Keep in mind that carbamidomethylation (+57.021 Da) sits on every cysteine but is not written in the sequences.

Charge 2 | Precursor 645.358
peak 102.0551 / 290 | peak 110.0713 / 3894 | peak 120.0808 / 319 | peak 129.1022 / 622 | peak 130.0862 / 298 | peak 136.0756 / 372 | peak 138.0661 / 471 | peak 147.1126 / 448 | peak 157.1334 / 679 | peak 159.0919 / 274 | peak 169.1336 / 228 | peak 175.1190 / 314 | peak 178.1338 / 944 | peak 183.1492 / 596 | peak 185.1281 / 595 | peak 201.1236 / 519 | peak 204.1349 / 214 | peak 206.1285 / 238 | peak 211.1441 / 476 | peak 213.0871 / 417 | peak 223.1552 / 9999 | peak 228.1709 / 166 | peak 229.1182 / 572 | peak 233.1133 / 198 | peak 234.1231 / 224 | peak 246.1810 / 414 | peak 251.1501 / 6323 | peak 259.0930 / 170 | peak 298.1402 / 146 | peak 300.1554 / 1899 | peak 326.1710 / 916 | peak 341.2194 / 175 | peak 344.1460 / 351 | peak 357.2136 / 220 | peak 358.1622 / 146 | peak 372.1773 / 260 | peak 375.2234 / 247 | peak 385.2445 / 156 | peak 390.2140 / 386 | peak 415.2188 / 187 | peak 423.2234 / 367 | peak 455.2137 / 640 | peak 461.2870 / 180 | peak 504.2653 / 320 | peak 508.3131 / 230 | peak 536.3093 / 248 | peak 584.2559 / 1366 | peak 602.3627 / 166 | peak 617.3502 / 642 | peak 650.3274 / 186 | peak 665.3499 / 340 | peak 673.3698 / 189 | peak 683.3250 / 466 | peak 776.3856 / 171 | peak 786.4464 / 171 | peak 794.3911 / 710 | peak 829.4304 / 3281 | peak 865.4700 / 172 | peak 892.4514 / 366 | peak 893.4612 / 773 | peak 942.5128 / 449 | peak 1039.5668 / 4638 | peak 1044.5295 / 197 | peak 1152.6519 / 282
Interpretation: HLPLPDLQ[Deamidated]EVK, confident, 99%
Modifications: deamidation on Q8
Monoisotopic mass: 1288.7027 Da
Bonds covered: 9 of 10
Protein: Beta-ureidopropionase (UPB1, Q9UBR1)
Position in protein: 16-26
Organism: Homo sapiens
Neutral mass: 1288.701 Da
Residues the ladder does not order: P5-D6
Fragment annotation:
peak 102.0551 / 290 = imm E | peak 110.0713 / 3894 = imm H | peak 120.0808 / 319 = unknown | peak 129.1022 / 622 = y1-18 | peak 130.0862 / 298 = y1-17 | peak 136.0756 / 372 = unknown | peak 138.0661 / 471 = unknown | peak 147.1126 / 448 = y1 | peak 157.1334 / 679 = unknown | peak 159.0919 / 274 = unknown | peak 169.1336 / 228 = unknown | peak 175.1190 / 314 = unknown | peak 178.1338 / 944 = unknown | peak 183.1492 / 596 = internal-LP-28 | peak 185.1281 / 595 = unknown | peak 201.1236 / 519 = internal-DL-28 | peak 204.1349 / 214 = unknown | peak 206.1285 / 238 = unknown | peak 211.1441 / 476 = internal-LP | peak 213.0871 / 417 = internal-PD | peak 223.1552 / 9999 = a2 | peak 228.1709 / 166 = y2-18 | peak 229.1182 / 572 = internal-DL | peak 233.1133 / 198 = unknown | peak 234.1231 / 224 = unknown | peak 246.1810 / 414 = y2 | peak 251.1501 / 6323 = b2 | peak 259.0930 / 170 = internal-Q[Deamidated]E | peak 298.1402 / 146 = unknown | peak 300.1554 / 1899 = unknown | peak 326.1710 / 916 = internal-LPD | peak 341.2194 / 175 = unknown | peak 344.1460 / 351 = unknown | peak 357.2136 / 220 = y3-18 | peak 358.1622 / 146 = internal-DLQ[Deamidated] | peak 372.1773 / 260 = internal-LQ[Deamidated]E | peak 375.2234 / 247 = y3 | peak 385.2445 / 156 = unknown | peak 390.2140 / 386 = unknown | peak 415.2188 / 187 = y7(2+) | peak 423.2234 / 367 = internal-PLPD | peak 455.2137 / 640 = internal-PDLQ[Deamidated] | peak 461.2870 / 180 = b4 | peak 504.2653 / 320 = y4 | peak 508.3131 / 230 = unknown | peak 536.3093 / 248 = internal-PLPDL | peak 584.2559 / 1366 = internal-PDLQ[Deamidated]E | peak 602.3627 / 166 = unknown | peak 617.3502 / 642 = y5 | peak 650.3274 / 186 = unknown | peak 665.3499 / 340 = internal-PLPDLQ[Deamidated] | peak 673.3698 / 189 = b6 | peak 683.3250 / 466 = internal-PDLQ[Deamidated]EV | peak 776.3856 / 171 = unknown | peak 786.4464 / 171 = b7 | peak 794.3911 / 710 = unknown | peak 829.4304 / 3281 = y7 | peak 865.4700 / 172 = unknown | peak 892.4514 / 366 = unknown | peak 893.4612 / 773 = unknown | peak 942.5128 / 449 = y8 | peak 1039.5668 / 4638 = y9 | peak 1044.5295 / 197 = b9 | peak 1152.6519 / 282 = y10

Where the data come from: The sample was obtained from Homo sapiens. Sample details: clinical group: histologically normal; time: adult; material: liver; extract: basic reversed-phase peptide fractionation; method: basic reversed-phase fractionation, LTQ Orbitrap Velos; fraction: 24. For digestion, trypsin was used. The data were collected using HCD fragmentation.